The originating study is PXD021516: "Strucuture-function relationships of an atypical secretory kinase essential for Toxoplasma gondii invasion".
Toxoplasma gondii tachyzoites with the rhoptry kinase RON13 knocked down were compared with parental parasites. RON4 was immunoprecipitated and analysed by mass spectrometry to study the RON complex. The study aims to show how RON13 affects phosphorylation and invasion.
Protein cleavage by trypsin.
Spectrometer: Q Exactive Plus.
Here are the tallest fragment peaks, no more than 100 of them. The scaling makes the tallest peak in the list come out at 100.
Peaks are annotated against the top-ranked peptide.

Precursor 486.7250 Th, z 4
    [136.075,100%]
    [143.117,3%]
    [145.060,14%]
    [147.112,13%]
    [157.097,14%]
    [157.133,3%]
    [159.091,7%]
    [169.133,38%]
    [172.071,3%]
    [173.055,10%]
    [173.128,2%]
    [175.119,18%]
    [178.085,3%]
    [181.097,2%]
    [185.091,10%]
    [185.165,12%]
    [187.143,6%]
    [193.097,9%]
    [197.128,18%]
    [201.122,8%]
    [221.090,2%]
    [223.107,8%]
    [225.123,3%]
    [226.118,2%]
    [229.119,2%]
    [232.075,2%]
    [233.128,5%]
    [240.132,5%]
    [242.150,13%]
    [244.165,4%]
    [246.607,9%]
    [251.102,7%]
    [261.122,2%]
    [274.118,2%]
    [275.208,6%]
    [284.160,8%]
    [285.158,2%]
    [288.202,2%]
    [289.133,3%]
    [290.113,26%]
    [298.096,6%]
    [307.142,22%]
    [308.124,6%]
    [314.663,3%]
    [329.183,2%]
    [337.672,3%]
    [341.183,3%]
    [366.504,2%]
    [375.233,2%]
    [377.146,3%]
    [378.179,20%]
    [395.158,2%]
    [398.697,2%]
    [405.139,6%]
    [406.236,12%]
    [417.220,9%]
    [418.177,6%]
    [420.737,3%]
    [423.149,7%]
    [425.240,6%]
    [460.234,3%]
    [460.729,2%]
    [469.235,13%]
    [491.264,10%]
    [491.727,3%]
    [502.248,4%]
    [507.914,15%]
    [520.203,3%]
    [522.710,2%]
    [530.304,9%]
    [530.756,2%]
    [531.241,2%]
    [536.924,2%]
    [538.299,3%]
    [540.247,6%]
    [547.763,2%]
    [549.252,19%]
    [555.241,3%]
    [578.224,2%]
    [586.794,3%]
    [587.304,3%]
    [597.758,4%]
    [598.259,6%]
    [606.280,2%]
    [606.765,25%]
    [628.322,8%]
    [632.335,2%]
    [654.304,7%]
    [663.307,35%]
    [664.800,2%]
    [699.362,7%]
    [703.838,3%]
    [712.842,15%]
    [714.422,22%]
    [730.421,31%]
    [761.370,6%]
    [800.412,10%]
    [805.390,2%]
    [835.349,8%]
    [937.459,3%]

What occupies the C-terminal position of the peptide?
K, lysine.

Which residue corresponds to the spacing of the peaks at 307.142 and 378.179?
The interval measures 71.037 and matches alanine (A), residue mass 71.037.

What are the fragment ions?
ion	m/z
y1	147.112
y2	307.142
y3	378.179
y4	491.264
y5	628.322
y5 2+	314.663
y6	699.362
y7	800.412
y8	937.459
y8 2+	469.235
y9 2+	549.252
y9 3+	366.504
y10 2+	606.765
y11 2+	663.307
y12 2+	712.842
y13 2+	761.370
y13 3+	507.914
y14 3+	536.924
b2	173.055
b4	423.149
b5	520.203
y2-H2O	289.133
y2-NH3	290.113
y8-H2O 2+	460.234
y8-NH3 2+	460.729
y9-H2O 2+	540.247
y10-H2O 2+	597.758
y10-NH3 2+	598.259
y11-H2O 2+	654.304
y12-H2O 2+	703.838
b4-H2O	405.139
a2	145.060
a3	308.124
a4	395.158
internal SP-CO	157.097
internal PV-CO	169.133
internal SP	185.091
internal GY-CO	193.097
internal PV	197.128
internal ID-CO	201.122
internal GY	221.090
internal YS-CO	223.107
internal ID	229.119
internal AC[Carbamidomethyl]	232.075
internal YS	251.102
internal SPV	284.160
internal C[Carbamidomethyl]H	298.096
internal PVID	425.240
imm Y	136.075

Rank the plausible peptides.
N[Deamidated]GYSPVIDC[Carbamidomethyl]HTAHIAC[Carbamidomethyl]K
Certainty: 0.95
Lower-ranked matches: none found

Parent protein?
Elongation factor 1-alpha (TGGT1_286420A, S7W358), residues 341 to 357 (shared; other genes: 3).

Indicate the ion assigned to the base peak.
m/z 136.075 corresponds to imm Y, i.e. the immonium ion of tyrosine.

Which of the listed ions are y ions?
y1, y2, y3, y4, y5, y6, y7, y8, y9, y10, y11, y12, y13 and y14.